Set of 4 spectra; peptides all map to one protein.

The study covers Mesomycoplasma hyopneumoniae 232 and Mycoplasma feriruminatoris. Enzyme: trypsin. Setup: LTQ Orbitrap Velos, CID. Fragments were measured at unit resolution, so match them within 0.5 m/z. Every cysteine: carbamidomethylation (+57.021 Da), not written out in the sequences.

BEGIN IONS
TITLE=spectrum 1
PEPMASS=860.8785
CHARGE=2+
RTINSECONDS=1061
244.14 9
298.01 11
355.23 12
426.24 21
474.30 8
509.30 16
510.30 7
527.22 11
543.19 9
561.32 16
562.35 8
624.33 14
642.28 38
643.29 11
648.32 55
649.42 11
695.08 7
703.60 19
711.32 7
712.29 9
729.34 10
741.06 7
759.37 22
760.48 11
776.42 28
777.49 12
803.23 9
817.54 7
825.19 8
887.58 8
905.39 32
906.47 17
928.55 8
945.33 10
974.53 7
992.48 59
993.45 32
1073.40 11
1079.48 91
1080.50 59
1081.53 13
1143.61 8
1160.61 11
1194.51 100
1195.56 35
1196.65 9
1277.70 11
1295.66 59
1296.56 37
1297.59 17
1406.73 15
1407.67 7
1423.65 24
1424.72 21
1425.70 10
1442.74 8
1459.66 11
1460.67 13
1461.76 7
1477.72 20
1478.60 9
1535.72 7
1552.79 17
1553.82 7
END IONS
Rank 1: PAEQTDSSEQSSTEPK
Certainty: confident
Peak labels: y2 244.14, y3-H2O 355.23, b4 426.24, y4 474.30, b5-H2O 509.30, b5 527.22, y5 561.32, y5 M+1 562.35, b6-H2O 624.33, b6 642.28, b6 M+1 643.29, y6 648.32, y6 M+1 649.42, b7-H2O 711.32, b7-NH3 712.29, b7 729.34, y7-NH3 759.37, y7-NH3 M+1 760.48, y7 776.42, y7 M+1 777.49, y8 905.39, y8 M+1 906.47, b9-NH3 928.55, b9 945.33, y9-H2O 974.53, y9 992.48, y9 M+1 993.45, b10 1073.40, y10 1079.48, y10 M+1 1080.50, b11-NH3 1143.61, b11 1160.61, y11 1194.51, y11 M+1 1195.56, y12 1295.66, y12 M+1 1296.56, y13 1423.65, y13 M+1 1424.72, b14-H2O 1459.66, b14-NH3 1460.67, b14-NH3 M+1 1461.76, b14 1477.72, b14 M+1 1478.60, y14-NH3 1535.72, y14 1552.79, y14 M+1 1553.82

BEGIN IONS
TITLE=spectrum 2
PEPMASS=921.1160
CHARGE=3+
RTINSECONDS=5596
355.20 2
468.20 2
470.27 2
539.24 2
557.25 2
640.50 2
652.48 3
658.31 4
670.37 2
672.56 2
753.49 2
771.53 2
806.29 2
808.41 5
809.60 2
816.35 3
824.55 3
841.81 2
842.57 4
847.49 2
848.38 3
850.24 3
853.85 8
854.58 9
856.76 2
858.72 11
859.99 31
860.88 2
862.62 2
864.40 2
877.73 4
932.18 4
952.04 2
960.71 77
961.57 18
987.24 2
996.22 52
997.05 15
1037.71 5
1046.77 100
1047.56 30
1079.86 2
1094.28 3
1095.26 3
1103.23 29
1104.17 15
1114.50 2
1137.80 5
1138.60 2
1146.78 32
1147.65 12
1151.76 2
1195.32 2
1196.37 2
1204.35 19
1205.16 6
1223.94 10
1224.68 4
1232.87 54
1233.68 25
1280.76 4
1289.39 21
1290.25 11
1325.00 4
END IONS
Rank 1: LALGDSLTAGFNEETYRDFQGTLDK
Certainty: confident
Peak labels: b4 355.20, b5 470.27, b6 557.25, b7 670.37, b8-H2O 753.49, y7 808.41, y7 M+1 809.60, b9 842.57, y14^2+ 858.72, y23^3+ 859.99, y15^2+ 932.18, y16^2+ 960.71, y17^2+ 996.22, y18^2+ 1046.77, y19^2+ 1103.23, y20^2+ 1146.78, y21^2+ 1204.35, y22-H2O^2+ or y22-NH3^2+ 1223.94, y10-H2O 1224.68, y22^2+ 1232.87, y23^2+ 1289.39

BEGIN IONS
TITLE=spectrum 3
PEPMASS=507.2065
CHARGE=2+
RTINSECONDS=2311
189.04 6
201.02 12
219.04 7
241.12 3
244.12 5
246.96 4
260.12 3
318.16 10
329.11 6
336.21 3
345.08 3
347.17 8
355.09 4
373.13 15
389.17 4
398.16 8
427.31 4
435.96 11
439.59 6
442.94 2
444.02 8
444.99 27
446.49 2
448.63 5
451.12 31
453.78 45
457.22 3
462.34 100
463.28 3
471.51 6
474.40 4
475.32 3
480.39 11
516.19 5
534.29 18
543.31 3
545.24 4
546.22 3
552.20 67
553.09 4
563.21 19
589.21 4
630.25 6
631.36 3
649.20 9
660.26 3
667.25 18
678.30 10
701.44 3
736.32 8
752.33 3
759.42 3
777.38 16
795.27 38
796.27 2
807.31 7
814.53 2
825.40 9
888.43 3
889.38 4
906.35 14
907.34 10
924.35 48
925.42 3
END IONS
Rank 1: STFDTDQEA
Certainty: confident
Peak labels: b2 189.04, y2-H2O 201.02, y2 219.04, b3-H2O 318.16, y3-H2O 329.11, b3 336.21, y3 347.17, b4 451.12, y4 462.34, y4 M+1 463.28, b5-H2O 534.29, y5-H2O 545.24, b5 552.20, b5 M+1 553.09, y5 563.21, b6-H2O 649.20, y6-H2O 660.26, b6 667.25, y6 678.30, b7-H2O 777.38, b7 795.27, b7 M+1 796.27, y7-H2O 807.31, y7 825.40, b8-H2O 906.35, b8 924.35, b8 M+1 925.42

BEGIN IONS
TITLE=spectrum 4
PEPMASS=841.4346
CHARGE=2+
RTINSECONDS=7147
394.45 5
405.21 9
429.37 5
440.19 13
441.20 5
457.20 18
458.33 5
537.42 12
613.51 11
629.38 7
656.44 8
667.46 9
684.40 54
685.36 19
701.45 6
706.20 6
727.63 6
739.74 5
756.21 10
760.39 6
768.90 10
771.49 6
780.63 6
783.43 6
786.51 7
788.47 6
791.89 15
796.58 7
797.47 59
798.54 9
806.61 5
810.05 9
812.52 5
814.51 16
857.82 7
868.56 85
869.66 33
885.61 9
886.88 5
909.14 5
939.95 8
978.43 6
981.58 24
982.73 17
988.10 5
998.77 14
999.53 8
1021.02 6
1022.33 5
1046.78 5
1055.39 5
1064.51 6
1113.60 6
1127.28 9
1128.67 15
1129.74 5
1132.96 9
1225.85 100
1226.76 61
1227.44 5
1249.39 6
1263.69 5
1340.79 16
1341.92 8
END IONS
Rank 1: VGANDPFLAIFNEFK
Certainty: confident
Peak labels: y3-H2O 405.21, a5 429.37, b5-NH3 440.19, b5-NH3 M+1 441.20, b5 457.20, b5 M+1 458.33, y4 or b6-NH3 537.42, y10^2+ 613.51, y5-NH3 667.46, y5 684.40, y5 M+1 685.36, b7 701.45, a8 786.51, y14^2+ 791.89, b8-H2O 796.58, y6 797.47, y6 M+1 798.54, b8 814.51, y7 868.56, y7 M+1 869.66, b9 885.61, y8 or b10-NH3 981.58, y9 1128.67, y9 M+1 1129.74, y10 1225.85, y10 M+1 1226.76, y11 1340.79, y11 M+1 1341.92

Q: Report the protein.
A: Surface lipoprotein (p65, Q5ZZN0, Mesomycoplasma hyopneumoniae).

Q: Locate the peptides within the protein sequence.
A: LALGDSLTAGFNEETYRDFQGTLDK (43-67), VGANDPFLAIFNEFK (169-183), STFDTDQEA (406-414), PAEQTDSSEQSSTEPK (610-625).

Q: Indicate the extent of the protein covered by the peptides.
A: That is 65 of 627 residues, so 10%.